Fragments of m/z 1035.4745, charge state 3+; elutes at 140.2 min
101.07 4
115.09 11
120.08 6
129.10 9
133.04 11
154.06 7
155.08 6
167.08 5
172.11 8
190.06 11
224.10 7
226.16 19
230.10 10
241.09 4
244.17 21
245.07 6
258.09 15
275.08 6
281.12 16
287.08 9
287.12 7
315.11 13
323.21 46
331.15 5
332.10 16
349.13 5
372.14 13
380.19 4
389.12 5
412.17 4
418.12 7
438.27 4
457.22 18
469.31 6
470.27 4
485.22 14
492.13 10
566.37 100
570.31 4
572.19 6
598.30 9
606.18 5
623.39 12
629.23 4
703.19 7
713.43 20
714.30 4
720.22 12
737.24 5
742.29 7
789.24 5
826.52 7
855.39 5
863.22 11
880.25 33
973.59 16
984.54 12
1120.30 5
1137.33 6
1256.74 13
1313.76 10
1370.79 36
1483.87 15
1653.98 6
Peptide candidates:
- (cam)-C(cam)NC(cam)NNC(cam)PC(cam)PGC(cam)GLLGGPSVFIFPPKPK (70%)
- something else (30%)
Annotated peaks:
244.17  y2
469.31  y4
566.37  y5
713.43  y6
826.52  y7
973.59  y8
1256.74  y11
1313.76  y12
1370.79  y13
1483.87  y14
1653.98  y16
984.54  y19 2+
332.10  b2
492.13  b3
606.18  b4
720.22  b5
880.25  b6
1137.33  b8
129.10  y1-H2O
226.16  y2-H2O
703.19  b5-NH3
863.22  b6-NH3
1120.30  b8-NH3
190.06  a1
155.08  PG internal
230.10  C(cam)P-CO internal
258.09  C(cam)P internal
275.08  NC(cam) internal
315.11  C(cam)PG internal
323.21  PPK internal
331.15  C(cam)GL internal
372.14  NC(cam)P internal
412.17  PC(cam)PG internal
418.12  C(cam)PC(cam) internal
470.27  FPPK internal
485.22  PGC(cam)GL internal
572.19  PC(cam)PGC(cam) internal
598.30  PGC(cam)GLL internal
120.08  F immonium
133.04  C(cam) immonium

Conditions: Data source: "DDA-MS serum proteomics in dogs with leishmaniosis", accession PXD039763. The material is from Canis lupus familiaris. Recorded for this sample: material: serum; extract: SCX elution 100 mM NH4HCO3. The sample was digested using trypsin. MS used: Q Exactive.